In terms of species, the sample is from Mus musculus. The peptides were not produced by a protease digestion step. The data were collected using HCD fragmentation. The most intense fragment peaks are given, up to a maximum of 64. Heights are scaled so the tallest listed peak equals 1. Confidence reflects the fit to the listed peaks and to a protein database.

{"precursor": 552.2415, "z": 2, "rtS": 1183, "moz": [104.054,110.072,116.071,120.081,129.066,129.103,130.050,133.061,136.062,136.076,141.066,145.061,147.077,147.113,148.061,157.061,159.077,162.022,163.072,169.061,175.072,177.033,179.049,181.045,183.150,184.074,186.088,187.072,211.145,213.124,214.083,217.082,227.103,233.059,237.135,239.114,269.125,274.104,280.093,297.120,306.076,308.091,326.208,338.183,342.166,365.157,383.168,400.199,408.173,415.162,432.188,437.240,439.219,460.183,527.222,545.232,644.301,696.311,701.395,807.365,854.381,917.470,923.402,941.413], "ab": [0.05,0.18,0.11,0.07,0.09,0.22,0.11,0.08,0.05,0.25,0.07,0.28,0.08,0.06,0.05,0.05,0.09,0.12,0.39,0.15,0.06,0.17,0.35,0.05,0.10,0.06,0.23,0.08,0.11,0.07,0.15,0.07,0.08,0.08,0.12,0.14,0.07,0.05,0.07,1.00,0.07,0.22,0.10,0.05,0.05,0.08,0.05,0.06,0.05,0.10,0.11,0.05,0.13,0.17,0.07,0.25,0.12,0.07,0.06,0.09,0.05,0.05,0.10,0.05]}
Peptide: (-17.03)-QGQYVHTGSSG
Probability: 99%
Next best: none
Modified residues: cyclisation to pyroglutamate on the N-terminus; Formula: C46H66N14O18; Monoisotopic mass: 1102.4680 Da; Precursor mass error: +0.4 ppm; Matched intensity: 58%; Cleavages seen: 7 of 10; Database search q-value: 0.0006; Order not fixed by the main ion series: Q1-G2, T7-G8, S10-G11
Assigned peaks: 110.072 (imm. H); 136.076 (imm. Y); 141.066 (a2); 145.061 (y2-H2O); 147.077 (internal SS-CO); 157.061 (internal SS-H2O); 159.077 (internal TG); 163.072 (y2); 169.061 (b2); 175.072 (internal SS); 186.088 (internal GQ); 237.135 (internal VH); 239.114 (internal HT); 269.125 (a3); 280.093 (b3-NH3); 297.120 (b3); 338.183 (internal VHT); 383.168 (internal HTGS); 400.199 (internal YVH); 408.173 (y5); 432.188 (a4); 460.183 (b4); 527.222 (y6-H2O); 545.232 (y6); 644.301 (y7); 696.311 (b6); 807.365 (y8); 854.381 (b8); 923.402 (b9-H2O); 941.413 (b9)